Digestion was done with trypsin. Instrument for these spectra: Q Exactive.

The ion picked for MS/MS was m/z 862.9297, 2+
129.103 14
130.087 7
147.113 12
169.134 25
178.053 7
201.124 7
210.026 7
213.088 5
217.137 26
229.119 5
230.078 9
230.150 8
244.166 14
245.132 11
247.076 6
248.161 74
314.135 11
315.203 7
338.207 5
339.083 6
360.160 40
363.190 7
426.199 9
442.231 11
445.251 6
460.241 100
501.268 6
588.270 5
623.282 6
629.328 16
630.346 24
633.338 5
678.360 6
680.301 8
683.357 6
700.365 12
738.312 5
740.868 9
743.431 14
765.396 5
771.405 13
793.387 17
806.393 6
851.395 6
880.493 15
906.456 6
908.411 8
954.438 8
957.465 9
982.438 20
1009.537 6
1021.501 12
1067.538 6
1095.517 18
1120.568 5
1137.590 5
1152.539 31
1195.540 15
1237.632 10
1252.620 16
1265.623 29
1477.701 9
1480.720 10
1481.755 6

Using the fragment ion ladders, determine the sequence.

Precursor neutral mass is 1723.845 Da (m/z 862.9297, charge state 2+).

y series | from C-terminus | start H2O + H+ (19.018):
y1 147.113: +128.095 = K
y2 248.161: +101.048 = T
y3 363.190: +115.029 = D
y4 460.241: +97.051 = P
y6 630.346: +170.105 = perhaps A + V, or G + L/I (order unknown)
y7 743.431: +113.085 = L/I
y8 880.493: +137.062 = H
y9 1009.537: +129.044 = E
y10 1137.590: +128.053 = Q
y11 1252.620: +115.030 = D
y13 1480.720: +228.100 = perhaps D + L/I, or E + V, or M + P, or N + N (order unknown)
From the last y ion up to MH+: 244.13 = perhaps F + P, or L/I + M (order unknown)

b ladder, read from the N-terminal end, beginning with a proton (1.007):
b2 245.132: +244.125 = perhaps F + P, or L/I + M (order unknown)
b3 360.160: +115.028 = D
b5 588.270: +228.110 = perhaps D + L/I, or E + V, or M + P (order unknown)
b? 982.438: +394.168 = an unread stretch
b? 1095.517: +113.079 = L/I
b? 1152.539: +57.022 = G
b? 1265.623: +113.084 = L/I
b? 1477.701: +212.078 = perhaps D + P (order unknown)
How far from the last b ion to MH+ minus water? 229.14 = perhaps K + T (order unknown)

Between the cleavages of b 360.160 and y 1252.620, by the precursor mass: 113.08 = L/I

Result: (244.125 Da)DLDQEHLGLPDTK, incomplete where a mass is shown. Each L may be isoleucine.

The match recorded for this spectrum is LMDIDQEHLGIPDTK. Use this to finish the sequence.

LM weighs 244.125, for the gap of 244.125.
The whole peptide comes to 1723.845 Da, against 1723.845 measured.

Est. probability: 0.99
Peaks accounted for:
460.241,y4
248.161,y2
360.160,b3
1152.539,b10
1265.623,b11
217.137,a2
630.346,y6
982.438,b8
1095.517,b9
1252.620,y11
880.493,y8
129.103,y1-H2O
743.431,y7
147.113,y1
245.132,b2
442.231,y4-H2O
314.135,internal PDT
1237.632,a11
1480.720,y13
740.868,y13²⁺
1477.701,b13
230.150,y2-H2O
954.438,a8
201.124,internal DI-CO
363.190,y3
130.087,y1-NH3
247.076,internal MD
683.357,y12²⁺
806.393,y14²⁺
1009.537,y9
1137.590,y10
213.088,internal PD
1120.568,y10-NH3
229.119,internal DI
588.270,b5